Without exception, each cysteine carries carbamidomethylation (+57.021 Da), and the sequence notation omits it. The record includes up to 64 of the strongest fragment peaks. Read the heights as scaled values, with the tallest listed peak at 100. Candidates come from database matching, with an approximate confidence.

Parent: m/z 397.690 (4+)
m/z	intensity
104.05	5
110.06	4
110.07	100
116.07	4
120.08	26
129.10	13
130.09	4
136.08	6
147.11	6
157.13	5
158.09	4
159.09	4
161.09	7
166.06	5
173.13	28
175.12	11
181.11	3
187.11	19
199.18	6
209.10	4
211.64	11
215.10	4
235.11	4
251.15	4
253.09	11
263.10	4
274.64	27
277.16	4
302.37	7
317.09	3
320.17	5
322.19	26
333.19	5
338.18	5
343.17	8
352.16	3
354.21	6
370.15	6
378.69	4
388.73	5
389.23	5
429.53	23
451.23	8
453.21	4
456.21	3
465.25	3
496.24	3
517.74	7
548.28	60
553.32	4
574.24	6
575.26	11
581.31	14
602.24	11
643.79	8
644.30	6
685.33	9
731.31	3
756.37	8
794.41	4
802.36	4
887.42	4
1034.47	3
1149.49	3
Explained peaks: no ion series assigned
Best match: unidentified
Precursor neutral mass: 1586.731 Da

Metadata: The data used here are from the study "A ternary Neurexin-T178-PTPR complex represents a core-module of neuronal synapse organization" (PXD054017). The study covers Mus musculus and Rattus norvegicus. Conditions of this sample: material: brain membrane fraction; treatment: none (input membranes); method: Q Exactive HF-X, HCD top25. Protein cleavage by trypsin. Ion dissociation was performed by HCD.